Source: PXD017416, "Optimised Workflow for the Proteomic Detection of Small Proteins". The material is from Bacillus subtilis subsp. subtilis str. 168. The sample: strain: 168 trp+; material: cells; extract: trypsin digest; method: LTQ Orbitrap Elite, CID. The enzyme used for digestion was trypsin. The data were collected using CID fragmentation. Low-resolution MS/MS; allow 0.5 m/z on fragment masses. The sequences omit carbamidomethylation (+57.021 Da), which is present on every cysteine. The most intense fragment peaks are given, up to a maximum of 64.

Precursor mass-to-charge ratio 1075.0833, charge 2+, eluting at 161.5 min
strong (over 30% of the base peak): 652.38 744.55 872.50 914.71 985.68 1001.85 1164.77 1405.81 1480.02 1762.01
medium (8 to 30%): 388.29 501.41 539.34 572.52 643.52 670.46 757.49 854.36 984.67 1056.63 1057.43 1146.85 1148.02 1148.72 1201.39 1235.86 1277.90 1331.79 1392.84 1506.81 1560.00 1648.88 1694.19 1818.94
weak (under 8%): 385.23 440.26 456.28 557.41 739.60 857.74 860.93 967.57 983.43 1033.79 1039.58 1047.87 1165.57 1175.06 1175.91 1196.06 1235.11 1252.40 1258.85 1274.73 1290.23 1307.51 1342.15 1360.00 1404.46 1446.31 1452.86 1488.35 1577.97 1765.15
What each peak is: [(1164.77, "y12"), (1001.85, "y11"), (744.55, "y8"), (914.71, "y10"), (985.68, "b9"), (1480.02, "y15"), (1405.81, "b13"), (872.50, "b8"), (1762.01, "b17"), (652.38, "b6-H2O"), (1148.72, "b10"), (1392.84, "y14"), (1648.88, "b16"), (1277.90, "y13"), (643.52, "y7"), (388.29, "y4"), (539.34, "b5-H2O"), (572.52, "y6"), (1235.86, "b11"), (1506.81, "b14"), (1560.00, "b15-H2O"), (670.46, "b6"), (1818.94, "b18"), (1694.19, "y17"), (757.49, "b7"), (854.36, "b8-H2O"), (501.41, "y5"), (984.67, "y11-NH3"), (1146.85, "y12-H2O"), (739.60, "b7-H2O"), (857.74, "y9"), (1274.73, "b12-H2O"), (456.28, "b4"), (385.23, "b3"), (557.41, "b5"), (967.57, "b9-H2O"), (1765.15, "y18"), (1577.97, "b15")]
Call: (+26.02)-VCVATLSDIYSGITAAIGALK, probability 90%
PTMs: an acetaldehyde adduct on the N-terminus
Monoisotopic mass: 2148.1500 Da
Matched intensity: 84%
Bonds covered: 16 of 20
From protein: Citrate synthase 2 (citZ, P39120)
Location: 194-214
Precursor neutral mass: 2148.152 Da